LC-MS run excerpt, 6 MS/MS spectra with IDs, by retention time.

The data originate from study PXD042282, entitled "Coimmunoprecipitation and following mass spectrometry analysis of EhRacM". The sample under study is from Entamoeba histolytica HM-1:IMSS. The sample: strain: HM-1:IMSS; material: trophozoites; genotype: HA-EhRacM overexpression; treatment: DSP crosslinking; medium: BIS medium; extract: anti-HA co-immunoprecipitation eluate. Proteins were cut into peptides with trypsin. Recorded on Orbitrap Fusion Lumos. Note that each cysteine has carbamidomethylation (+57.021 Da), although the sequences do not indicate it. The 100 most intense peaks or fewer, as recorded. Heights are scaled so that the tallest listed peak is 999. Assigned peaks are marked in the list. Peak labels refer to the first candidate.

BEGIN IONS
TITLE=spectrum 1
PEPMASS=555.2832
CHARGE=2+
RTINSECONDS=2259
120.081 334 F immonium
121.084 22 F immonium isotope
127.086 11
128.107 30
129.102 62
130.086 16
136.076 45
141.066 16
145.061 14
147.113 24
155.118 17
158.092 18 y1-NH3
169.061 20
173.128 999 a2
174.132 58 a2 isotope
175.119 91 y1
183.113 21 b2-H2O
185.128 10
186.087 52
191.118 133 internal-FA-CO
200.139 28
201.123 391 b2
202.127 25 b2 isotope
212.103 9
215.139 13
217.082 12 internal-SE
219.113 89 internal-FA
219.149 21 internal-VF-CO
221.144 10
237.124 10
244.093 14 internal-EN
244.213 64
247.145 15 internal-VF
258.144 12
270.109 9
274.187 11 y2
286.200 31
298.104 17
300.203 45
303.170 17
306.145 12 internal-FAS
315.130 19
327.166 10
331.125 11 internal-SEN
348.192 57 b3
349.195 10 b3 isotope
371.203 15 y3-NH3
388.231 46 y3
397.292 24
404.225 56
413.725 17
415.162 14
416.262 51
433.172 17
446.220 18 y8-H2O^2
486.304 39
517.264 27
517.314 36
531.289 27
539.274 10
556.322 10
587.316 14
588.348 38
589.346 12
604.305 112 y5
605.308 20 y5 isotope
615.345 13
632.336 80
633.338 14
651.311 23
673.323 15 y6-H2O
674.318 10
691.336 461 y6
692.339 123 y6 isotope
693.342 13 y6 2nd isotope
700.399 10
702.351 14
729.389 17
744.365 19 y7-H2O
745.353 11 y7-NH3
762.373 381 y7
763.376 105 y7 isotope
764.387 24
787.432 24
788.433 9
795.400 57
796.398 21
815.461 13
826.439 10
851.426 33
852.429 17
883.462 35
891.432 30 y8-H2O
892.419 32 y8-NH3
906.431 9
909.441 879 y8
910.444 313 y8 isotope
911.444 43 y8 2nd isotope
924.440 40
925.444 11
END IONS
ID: TVFASSENVR (secure, 99%)

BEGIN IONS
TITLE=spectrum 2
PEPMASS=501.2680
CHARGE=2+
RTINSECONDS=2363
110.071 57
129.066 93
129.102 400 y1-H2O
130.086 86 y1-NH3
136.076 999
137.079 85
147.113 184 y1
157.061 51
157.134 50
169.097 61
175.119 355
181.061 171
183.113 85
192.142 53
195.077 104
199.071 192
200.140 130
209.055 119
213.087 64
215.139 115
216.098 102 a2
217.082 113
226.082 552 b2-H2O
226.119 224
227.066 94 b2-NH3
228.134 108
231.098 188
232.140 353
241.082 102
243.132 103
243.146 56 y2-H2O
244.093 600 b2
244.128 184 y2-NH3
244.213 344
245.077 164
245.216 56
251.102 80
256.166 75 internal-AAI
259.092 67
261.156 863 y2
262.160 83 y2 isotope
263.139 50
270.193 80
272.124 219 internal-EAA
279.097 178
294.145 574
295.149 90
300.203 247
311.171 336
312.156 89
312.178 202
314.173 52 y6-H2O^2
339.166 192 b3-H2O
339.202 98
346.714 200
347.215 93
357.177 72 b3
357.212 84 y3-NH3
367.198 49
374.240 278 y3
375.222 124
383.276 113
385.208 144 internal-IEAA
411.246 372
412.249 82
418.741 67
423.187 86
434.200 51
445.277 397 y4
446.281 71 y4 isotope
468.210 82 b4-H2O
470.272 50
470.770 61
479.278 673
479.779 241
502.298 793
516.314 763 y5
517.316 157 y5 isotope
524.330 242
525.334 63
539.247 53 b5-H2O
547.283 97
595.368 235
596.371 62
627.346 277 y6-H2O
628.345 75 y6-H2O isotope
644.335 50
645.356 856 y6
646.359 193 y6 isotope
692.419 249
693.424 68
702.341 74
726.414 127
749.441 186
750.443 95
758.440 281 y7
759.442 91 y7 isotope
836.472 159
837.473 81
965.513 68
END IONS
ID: ENIEAAINK (secure, 99%)
Probable second peptide in the scan: EEYDESGPAIVHR/3 at m/z 501.24, with y1 175.119, b2 259.092, y2 312.178, y3 411.246, y4 524.330, y5 595.368, y6 692.419, y7 749.441, y8 836.472, y9 965.513

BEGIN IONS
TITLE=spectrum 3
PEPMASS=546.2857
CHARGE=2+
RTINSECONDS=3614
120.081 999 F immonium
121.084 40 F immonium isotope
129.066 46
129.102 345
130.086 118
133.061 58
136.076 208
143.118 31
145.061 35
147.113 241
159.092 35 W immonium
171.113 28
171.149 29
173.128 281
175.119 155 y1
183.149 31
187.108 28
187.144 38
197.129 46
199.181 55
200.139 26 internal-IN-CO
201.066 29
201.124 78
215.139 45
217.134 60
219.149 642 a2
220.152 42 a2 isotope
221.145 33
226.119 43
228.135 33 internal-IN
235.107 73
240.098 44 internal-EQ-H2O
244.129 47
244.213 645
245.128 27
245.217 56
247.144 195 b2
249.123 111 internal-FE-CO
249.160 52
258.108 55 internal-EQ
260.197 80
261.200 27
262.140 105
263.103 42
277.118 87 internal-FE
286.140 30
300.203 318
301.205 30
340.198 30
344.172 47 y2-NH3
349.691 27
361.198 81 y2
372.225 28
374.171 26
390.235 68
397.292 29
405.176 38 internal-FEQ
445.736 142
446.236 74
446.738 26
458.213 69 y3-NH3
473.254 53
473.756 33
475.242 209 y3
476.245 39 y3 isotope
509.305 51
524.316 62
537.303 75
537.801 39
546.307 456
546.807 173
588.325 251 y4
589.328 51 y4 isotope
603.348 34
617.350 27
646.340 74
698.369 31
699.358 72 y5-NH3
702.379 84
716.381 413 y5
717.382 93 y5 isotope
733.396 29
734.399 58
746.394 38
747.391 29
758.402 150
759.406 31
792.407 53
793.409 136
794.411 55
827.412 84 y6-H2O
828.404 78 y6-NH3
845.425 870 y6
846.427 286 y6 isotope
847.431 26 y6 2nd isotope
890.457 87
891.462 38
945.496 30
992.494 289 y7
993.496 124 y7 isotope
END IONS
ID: VFEQINWR (secure, 99%)

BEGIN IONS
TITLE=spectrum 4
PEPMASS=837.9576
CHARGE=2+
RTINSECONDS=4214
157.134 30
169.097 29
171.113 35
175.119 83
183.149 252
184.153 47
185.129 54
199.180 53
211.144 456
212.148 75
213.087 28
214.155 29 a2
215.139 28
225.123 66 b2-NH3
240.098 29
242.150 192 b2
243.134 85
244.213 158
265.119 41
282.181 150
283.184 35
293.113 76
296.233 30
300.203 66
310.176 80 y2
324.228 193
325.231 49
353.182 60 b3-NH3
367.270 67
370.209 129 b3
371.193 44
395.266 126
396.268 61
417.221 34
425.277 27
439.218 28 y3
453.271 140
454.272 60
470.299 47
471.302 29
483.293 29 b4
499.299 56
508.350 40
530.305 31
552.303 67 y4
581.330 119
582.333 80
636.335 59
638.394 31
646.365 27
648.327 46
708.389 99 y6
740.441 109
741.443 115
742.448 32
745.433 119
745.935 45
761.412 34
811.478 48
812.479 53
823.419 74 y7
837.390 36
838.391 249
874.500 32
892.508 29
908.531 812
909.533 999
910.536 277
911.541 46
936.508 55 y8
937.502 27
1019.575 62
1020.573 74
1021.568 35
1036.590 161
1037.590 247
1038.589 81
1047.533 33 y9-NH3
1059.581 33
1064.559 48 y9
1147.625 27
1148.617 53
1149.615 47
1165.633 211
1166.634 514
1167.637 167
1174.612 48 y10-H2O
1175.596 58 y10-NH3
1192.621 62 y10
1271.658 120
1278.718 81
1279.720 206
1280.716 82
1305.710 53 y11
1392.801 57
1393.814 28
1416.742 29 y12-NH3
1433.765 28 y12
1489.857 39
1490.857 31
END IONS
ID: LQQLQQLDGVLEYK (probable, 90%)
Probable second peptide in the scan: LAPLIEQPAPLLQNR/2 at m/z 836.99, with y1 175.119, b2 185.129, b3 282.181, b4 395.266, y3 417.221, b5 508.350, y4 530.305, y6 740.441, y7 811.478, y8 908.531, y9 1036.590, y10 1165.633, y11 1278.718

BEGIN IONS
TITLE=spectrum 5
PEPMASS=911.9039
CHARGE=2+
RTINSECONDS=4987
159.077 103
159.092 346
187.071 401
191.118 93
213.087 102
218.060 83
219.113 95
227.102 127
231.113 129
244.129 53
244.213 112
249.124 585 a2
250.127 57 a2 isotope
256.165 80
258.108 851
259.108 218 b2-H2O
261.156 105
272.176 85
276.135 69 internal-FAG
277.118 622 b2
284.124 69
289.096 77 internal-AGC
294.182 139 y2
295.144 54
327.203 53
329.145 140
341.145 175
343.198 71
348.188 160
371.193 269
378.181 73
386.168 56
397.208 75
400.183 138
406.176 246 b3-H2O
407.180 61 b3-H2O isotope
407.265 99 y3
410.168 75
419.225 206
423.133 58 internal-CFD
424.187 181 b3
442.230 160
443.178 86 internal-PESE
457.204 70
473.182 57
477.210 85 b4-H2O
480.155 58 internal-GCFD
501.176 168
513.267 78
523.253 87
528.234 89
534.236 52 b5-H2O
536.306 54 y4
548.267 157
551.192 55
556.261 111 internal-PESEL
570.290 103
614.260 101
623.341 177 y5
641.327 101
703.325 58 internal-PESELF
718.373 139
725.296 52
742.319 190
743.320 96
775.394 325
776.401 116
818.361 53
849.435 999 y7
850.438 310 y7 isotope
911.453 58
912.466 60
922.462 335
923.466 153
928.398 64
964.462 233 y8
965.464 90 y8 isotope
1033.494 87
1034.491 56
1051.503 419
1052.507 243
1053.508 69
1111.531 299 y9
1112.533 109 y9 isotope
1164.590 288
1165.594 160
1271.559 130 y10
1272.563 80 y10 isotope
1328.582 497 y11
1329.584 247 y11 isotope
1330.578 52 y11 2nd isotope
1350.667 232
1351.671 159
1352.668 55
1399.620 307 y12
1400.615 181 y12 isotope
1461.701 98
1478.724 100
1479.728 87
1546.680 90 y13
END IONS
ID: EFFAGCFDPESELFK (secure, 99%)
Probable second peptide in the scan: DAAIAAGAPENCIQWIEFGGIEASNK/3 at m/z 911.44, with b2 187.071, b3 258.108, y2 261.156, y3 348.188, b4 371.193, y4 419.225, b5 442.230, b6 513.267, y5 548.267, b7 570.290, b8 641.327, y7 718.373, y8 775.394, y9 922.462, y10 1051.503, y11 1164.590, y12 1350.667, y13 1478.724

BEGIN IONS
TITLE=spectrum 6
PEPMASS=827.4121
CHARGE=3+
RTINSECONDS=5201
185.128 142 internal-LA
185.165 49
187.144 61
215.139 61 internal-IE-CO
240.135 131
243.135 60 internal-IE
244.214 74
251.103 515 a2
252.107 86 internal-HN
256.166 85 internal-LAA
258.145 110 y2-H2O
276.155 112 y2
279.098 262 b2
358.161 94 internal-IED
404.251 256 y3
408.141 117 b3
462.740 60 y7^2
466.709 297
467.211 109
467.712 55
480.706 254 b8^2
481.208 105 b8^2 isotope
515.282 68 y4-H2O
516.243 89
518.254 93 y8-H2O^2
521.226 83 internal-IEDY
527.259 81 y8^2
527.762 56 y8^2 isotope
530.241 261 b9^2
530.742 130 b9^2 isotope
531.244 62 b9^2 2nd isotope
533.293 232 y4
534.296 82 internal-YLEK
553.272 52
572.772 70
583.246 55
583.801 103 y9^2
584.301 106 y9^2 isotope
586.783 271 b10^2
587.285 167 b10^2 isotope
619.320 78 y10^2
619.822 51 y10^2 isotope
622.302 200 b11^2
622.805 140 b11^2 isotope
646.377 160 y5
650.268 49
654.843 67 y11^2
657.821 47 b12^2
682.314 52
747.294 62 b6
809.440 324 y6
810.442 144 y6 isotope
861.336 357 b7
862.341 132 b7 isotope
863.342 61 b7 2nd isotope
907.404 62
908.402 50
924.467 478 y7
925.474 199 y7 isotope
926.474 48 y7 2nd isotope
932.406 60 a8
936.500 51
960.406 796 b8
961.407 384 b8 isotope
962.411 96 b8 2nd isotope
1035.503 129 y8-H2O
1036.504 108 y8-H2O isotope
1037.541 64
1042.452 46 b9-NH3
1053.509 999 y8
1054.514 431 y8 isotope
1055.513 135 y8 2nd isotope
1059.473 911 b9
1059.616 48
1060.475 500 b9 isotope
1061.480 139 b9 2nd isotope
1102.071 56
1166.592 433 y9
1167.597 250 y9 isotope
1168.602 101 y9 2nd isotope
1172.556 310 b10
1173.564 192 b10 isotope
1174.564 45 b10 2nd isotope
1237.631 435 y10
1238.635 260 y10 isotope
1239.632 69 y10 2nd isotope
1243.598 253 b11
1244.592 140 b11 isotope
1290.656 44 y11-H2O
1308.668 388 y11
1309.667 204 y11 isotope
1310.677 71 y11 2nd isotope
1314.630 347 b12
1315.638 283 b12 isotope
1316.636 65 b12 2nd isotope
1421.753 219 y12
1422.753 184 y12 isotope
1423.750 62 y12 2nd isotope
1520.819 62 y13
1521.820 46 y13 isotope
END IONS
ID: DYETTHNVVLAAIEDYLEKEK (secure, 99%)